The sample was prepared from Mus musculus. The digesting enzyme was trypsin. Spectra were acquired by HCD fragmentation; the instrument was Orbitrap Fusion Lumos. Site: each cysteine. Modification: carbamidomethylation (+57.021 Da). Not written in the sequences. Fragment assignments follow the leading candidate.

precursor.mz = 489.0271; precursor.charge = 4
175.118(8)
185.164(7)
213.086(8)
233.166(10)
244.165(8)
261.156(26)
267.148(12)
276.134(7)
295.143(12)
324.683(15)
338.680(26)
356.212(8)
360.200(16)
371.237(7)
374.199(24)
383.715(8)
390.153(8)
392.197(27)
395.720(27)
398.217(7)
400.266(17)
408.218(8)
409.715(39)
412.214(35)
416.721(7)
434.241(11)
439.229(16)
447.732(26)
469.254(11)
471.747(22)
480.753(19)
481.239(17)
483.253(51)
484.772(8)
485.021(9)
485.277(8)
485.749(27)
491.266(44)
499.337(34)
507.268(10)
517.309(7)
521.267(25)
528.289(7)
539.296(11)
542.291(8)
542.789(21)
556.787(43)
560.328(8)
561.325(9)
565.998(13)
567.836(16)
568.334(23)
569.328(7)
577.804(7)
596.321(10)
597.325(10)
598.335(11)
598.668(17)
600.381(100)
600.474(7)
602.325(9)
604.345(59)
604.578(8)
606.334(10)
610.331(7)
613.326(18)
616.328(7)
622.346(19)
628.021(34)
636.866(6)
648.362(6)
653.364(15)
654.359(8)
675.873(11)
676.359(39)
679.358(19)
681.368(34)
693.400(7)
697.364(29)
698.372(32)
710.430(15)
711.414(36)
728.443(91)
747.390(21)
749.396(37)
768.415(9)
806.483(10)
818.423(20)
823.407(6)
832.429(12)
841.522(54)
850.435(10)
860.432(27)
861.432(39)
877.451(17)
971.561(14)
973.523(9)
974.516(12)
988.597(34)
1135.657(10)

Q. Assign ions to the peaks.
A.
600.38 → y5
728.44 → y6
604.35 → y15 3+
841.52 → y7
483.25 → b9 2+
556.79 → b10 2+
409.72 → b8 2+
711.41 → y6-NH3
988.60 → y8
499.34 → y4
628.02 → y16 3+
681.37 → b7
568.33 → y9 2+
818.42 → b8
613.33 → b11 2+
400.27 → y3
710.43 → y6-H2O
971.56 → y8-NH3
566.00 → y14 3+
295.14 → FF internal
267.15 → FF-CO internal
1135.66 → y9
485.02 → prec-NH3 4+ isotope
768.42 → b14-H2O 2+
356.21 → y6-NH3 2+
244.17 → y2
484.77 → prec-NH3 4+
398.22 → LHF internal
693.40 → y11 2+
276.13 → b6-NH3 2+
636.87 → y10 2+

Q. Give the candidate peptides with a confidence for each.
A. AADGRPLHFFIQTVRPK
Confidence: 0.99
Lower-ranked matches: -

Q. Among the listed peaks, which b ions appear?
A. b7, b8, b9, b10 and b11.